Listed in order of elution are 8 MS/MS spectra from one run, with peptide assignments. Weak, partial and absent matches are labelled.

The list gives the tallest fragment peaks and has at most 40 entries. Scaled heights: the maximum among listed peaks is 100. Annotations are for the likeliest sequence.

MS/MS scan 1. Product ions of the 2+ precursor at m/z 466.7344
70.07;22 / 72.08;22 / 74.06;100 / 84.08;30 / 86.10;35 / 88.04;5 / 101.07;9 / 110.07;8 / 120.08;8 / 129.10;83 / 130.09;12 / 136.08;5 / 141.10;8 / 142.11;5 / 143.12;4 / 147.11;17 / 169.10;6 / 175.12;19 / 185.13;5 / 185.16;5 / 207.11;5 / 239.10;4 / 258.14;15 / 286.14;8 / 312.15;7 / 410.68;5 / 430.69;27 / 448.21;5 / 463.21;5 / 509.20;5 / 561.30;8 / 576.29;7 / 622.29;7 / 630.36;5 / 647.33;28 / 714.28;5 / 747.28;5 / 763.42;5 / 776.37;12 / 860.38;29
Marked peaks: y1 175.12; y3 463.21; y4 576.29; y5 647.33; y6 776.37; b2 286.14; a1 129.10; a2 258.14; Imm-V 72.08; Imm-L/I 86.10; Imm-Q 101.07
Interpretation: (+57.02)-VEALC(+57.02)QR, probability 85%
Share of listed intensity explained: 40% | Precursor neutral mass: 931.454 Da

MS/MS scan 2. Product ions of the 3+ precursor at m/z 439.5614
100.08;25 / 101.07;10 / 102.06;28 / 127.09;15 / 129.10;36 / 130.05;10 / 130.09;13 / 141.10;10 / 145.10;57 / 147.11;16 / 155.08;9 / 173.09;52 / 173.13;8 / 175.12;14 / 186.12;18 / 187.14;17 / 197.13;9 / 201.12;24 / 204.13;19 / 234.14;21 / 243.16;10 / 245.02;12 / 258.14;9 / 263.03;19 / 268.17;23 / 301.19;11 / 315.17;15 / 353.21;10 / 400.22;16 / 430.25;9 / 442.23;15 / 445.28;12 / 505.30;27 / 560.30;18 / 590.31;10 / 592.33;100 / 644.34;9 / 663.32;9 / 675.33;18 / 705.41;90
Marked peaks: y1 147.11; y5 560.30; y6 675.33; b3 400.22; y1-NH3 130.09; y2-NH3 258.14; b2-NH3 268.17; a1 129.10; Imm-Q 101.07; Imm-E 102.06
Interpretation: (+57.02)-VKDLEDGDLQK, probability 25%; alternatively VK(+57.02)DLEDGDLQK, probability 10%
Precursor neutral mass: 1315.662 Da

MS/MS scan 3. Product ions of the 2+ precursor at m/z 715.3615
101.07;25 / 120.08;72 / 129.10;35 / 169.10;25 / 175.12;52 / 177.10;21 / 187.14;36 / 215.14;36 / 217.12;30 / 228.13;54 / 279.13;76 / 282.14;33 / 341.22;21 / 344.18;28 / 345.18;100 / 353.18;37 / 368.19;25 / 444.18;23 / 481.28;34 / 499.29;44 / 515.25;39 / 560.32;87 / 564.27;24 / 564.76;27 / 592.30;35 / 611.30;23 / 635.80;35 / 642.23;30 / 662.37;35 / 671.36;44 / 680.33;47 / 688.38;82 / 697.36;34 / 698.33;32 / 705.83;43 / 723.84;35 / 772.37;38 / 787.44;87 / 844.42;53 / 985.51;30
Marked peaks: y7 844.42; b2 215.14; b3 344.18; y1-H2O 129.10; a2 187.14; Imm-Q 101.07
Interpretation: TLEIEPE(+57.02)NQTAK, probability 35%
Precursor neutral mass: 1428.708 Da

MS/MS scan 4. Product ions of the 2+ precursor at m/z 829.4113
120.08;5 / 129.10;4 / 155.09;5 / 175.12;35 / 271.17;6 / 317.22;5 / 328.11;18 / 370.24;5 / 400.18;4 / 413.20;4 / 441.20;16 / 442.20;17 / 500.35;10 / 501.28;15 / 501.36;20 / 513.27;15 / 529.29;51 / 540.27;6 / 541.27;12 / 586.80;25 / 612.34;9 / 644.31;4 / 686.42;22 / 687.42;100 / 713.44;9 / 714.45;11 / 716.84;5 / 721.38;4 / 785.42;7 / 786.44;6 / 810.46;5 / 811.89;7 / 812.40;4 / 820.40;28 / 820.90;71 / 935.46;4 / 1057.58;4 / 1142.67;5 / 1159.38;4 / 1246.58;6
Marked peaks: y1 175.12; y9 1057.58; y9^2 529.29; y10^2 586.80; y11^2 644.31; p-H2O^2 820.40; p-NH3^2 820.90
Interpretation: QLEDN(+0.98)GIQADRLER, probability 35%
Precursor neutral mass: 1656.808 Da

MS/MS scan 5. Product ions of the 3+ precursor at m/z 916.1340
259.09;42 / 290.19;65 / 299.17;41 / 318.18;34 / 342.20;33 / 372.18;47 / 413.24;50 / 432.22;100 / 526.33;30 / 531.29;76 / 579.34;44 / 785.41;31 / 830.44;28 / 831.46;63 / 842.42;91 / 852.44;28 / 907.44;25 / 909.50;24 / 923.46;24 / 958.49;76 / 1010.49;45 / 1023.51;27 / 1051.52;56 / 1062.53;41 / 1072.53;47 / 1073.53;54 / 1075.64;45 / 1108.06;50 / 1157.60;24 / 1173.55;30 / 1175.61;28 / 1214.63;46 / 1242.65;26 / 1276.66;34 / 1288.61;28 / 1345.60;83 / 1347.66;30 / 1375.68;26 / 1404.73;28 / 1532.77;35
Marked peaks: y9 831.46; y24^2 1157.60; b10 1062.53
Interpretation: MLDAFSRAAVSADSSGSFIGGGELASLK picked at isotope +2, probability 60%
Precursor neutral mass: 2745.380 Da (M+2 peak)

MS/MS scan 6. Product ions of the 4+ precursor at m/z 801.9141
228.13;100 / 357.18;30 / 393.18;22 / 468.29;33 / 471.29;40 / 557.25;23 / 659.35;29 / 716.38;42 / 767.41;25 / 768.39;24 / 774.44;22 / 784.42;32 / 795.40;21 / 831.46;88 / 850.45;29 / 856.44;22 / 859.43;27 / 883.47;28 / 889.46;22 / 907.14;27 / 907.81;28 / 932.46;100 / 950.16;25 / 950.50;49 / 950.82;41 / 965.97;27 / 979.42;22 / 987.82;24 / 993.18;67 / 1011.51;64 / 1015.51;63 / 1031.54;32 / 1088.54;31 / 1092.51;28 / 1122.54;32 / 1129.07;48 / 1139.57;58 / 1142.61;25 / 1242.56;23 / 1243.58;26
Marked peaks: y5 471.29; y7 768.39; y10 1011.51; y24^3 850.45; y25^3 883.47; y26^3 907.14; y27^3 950.16; y28^3 993.18; b2 228.13; b3 357.18; b5 557.25; b10 1139.57; b10-NH3 1122.54; y27^3 isotope 950.50
Interpretation: (+57.02)-GLEEAVTERPELLSGLNTVQGSVC(+57.02)HPGVAK, probability 35%
Precursor neutral mass: 3203.627 Da

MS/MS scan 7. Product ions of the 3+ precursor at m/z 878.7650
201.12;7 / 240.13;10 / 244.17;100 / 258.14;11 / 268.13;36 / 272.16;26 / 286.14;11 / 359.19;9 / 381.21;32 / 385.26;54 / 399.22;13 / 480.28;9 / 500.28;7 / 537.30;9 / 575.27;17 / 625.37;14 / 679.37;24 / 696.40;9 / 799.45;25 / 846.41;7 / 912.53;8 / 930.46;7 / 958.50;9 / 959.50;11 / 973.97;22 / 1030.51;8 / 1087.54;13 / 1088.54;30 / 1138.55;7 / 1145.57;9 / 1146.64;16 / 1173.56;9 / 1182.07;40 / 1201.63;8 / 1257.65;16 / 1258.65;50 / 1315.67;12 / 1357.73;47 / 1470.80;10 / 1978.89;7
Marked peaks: y3 385.26; y4 500.28; y6 799.45; y7 912.53; y9 1146.64; y11 1357.73; y11^2 679.37; y16^2 930.46; y17^2 973.97; y18^2 1030.51; y20^2 1138.55; y21^2 1182.07; b2 272.16; b3 359.19; b5 575.27; y21-NH3^2 1173.56; a2 244.17; internal IS 201.12
Interpretation: (+57.02)-TISTDISNADSDPNPHIWLDPIR, probability 60%
Precursor neutral mass: 2633.273 Da

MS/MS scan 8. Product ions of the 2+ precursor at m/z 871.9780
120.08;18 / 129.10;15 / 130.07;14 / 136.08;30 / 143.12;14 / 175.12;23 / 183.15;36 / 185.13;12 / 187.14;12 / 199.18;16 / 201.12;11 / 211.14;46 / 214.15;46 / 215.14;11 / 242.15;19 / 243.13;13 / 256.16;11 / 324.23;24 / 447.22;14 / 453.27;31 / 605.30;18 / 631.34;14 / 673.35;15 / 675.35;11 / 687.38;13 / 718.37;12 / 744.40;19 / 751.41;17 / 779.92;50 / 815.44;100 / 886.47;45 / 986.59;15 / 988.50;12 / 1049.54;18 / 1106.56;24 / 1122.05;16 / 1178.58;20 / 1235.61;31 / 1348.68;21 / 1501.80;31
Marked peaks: y1 175.12; y5 605.30; y7 815.44; y8 886.47; y9 1049.54; y10 1235.61; y11 1348.68; y13^2 779.92; b2 185.13; internal IPL 324.23; Imm-Y 136.08
Interpretation: AIPLLE(+57.02)YAPITQNSR, probability 65%; alternatively (+57.02)-AIPLLEYAPITQNSR, probability 5%
Precursor neutral mass: 1741.941 Da

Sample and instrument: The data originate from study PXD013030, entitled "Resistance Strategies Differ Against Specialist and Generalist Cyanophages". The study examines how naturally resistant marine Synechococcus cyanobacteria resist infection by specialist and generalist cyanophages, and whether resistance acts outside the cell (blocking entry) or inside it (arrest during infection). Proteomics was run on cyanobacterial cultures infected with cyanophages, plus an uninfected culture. Recorded for this sample: organism: Synechococcus; treatment: cyanophage infection. Protein digestion was performed with trypsin. Spectra from Q Exactive, fragmentation method HCD.